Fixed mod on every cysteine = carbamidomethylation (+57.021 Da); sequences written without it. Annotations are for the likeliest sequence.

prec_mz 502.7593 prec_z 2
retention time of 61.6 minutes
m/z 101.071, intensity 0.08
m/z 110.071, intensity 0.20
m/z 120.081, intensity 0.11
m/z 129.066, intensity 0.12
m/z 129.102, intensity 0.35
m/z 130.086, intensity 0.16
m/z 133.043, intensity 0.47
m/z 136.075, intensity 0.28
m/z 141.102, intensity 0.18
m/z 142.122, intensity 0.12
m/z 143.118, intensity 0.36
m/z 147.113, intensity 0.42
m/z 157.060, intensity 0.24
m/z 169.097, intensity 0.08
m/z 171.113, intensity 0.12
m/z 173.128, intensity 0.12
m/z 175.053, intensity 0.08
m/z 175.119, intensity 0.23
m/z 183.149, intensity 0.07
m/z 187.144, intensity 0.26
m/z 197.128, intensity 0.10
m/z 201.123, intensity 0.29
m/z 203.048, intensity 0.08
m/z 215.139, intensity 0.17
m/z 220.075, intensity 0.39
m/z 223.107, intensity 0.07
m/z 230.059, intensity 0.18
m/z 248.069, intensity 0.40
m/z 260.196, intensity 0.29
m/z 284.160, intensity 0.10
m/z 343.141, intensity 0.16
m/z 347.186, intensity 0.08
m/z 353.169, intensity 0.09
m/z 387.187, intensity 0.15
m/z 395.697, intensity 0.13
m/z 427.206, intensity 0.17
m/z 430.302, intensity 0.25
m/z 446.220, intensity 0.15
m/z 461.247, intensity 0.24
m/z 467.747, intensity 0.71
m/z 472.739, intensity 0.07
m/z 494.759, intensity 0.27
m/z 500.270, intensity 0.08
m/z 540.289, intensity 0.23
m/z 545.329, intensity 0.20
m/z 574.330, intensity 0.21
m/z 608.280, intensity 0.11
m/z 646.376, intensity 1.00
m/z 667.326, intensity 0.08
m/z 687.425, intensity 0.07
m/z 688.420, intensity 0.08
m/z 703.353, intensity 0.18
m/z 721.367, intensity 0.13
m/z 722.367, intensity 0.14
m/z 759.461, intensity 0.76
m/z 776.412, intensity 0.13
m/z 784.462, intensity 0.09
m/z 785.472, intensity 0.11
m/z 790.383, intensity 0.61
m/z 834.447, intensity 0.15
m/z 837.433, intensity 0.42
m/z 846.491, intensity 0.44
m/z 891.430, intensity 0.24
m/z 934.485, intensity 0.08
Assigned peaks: 110.071 -> Imm-H, 136.075 -> Imm-Y, 175.119 -> y1, 187.144 -> a2, 197.128 -> b2-H2O, 215.139 -> b2, 284.160 -> b3-H2O, 395.697 -> y6(2+), 427.206 -> y3, 446.220 -> y7(2+), 540.289 -> y4, 703.353 -> y5, 790.383 -> y6, 891.430 -> y7
Possible identities:
* LTSYLHDR 99%
Monoisotopic mass: 1003.5087 Da; Precursor mass error: -4.6 ppm; Matched intensity: 22%; Bonds covered: 6 of 7; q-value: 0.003; Neutral mass: 1003.504 Da; Residues whose order the peaks leave open: H6-D7

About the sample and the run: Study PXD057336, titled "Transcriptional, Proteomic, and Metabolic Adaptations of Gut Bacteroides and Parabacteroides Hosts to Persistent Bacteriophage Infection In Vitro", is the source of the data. Digestion enzyme: trypsin. The spectra come from Orbitrap Exploris 480, and fragmentation was by HCD.